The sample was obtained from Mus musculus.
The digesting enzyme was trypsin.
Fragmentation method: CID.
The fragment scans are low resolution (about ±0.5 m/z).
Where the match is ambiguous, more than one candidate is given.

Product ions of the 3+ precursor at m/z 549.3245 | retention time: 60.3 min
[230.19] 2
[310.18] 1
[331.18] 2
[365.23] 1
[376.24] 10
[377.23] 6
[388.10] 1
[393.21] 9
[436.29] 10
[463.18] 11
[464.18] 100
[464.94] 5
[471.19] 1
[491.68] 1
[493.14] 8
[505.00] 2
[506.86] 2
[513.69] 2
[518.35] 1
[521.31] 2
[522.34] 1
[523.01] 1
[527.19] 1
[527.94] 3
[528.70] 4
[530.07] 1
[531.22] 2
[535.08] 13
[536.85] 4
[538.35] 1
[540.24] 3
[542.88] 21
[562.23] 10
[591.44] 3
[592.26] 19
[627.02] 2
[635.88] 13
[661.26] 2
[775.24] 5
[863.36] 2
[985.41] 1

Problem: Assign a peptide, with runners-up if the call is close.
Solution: [+42.0106]-MEDK[+229.1629]PLVVSK[+229.1629] (confident, 99%)

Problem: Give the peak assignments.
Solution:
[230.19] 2 ?
[310.18] 1 ?
[331.18] 2 ?
[365.23] 1 ?
[376.24] 10 y1
[377.23] 6 ?
[388.10] 1 ?
[393.21] 9 ?
[436.29] 10 y6²⁺
[463.18] 11 y2
[464.18] 100 ?
[464.94] 5 ?
[471.19] 1 ?
[491.68] 1 ?
[493.14] 8 b6²⁺
[505.00] 2 ?
[506.86] 2 ?
[513.69] 2 ?
[518.35] 1 ?
[521.31] 2 ?
[522.34] 1 ?
[523.01] 1 ?
[527.19] 1 ?
[527.94] 3 ?
[528.70] 4 ?
[530.07] 1 ?
[531.22] 2 ?
[535.08] 13 ?
[536.85] 4 ?
[538.35] 1 ?
[540.24] 3 ?
[542.88] 21 b7²⁺
[562.23] 10 y3
[591.44] 3 ?
[592.26] 19 b8²⁺
[627.02] 2 ?
[635.88] 13 b9²⁺
[661.26] 2 ?
[775.24] 5 b4
[863.36] 2 ?
[985.41] 1 b6

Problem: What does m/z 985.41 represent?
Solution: Ion: b6. m/z: 985.41. Corresponds to the first 6 residues (MEDKPL), charge 1+.

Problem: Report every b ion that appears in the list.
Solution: b4, b6, b7, b8 and b9.